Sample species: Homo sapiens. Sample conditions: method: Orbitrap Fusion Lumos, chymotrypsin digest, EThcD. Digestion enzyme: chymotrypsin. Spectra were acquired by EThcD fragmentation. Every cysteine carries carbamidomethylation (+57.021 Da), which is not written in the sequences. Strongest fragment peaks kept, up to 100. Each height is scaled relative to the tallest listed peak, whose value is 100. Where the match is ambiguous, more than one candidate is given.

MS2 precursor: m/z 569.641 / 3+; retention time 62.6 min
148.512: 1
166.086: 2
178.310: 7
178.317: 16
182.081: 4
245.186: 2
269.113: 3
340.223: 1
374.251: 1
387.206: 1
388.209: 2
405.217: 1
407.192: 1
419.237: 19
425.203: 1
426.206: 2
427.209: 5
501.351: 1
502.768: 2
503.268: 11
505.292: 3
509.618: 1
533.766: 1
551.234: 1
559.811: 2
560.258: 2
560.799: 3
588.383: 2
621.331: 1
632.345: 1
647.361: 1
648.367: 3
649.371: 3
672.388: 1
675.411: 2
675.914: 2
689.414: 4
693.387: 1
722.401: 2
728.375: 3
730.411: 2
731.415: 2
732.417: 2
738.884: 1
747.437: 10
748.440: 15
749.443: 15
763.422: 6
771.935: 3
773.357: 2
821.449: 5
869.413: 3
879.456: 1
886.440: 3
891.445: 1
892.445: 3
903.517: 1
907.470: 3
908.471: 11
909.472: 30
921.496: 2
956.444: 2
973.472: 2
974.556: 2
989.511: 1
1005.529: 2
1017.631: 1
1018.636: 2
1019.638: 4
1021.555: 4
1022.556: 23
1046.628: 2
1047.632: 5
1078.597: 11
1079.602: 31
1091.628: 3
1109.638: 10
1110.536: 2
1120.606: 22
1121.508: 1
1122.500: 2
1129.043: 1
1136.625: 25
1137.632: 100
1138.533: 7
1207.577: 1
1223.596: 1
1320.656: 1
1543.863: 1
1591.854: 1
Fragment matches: y1 = 182.081, y11 = 1223.596, z11 = 1207.577, z12 = 1320.656, z13++ = 738.884, b14++ = 763.422, c4 = 501.351, c5 = 588.383, c13++ = 722.401, c14++ = 771.935, b9-NH3++ = 505.292, b10-H2O = 1137.632
Likeliest peptide: TLRISRVEAEDVGVY, 85%; or another sequence or form, 15%
Molecular formula: C74H123N21O25
Monoisotopic mass: 1705.8999 Da
Cleavages seen: 6 of 14
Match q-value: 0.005
Order taken from the database: T1-L2, R6-G13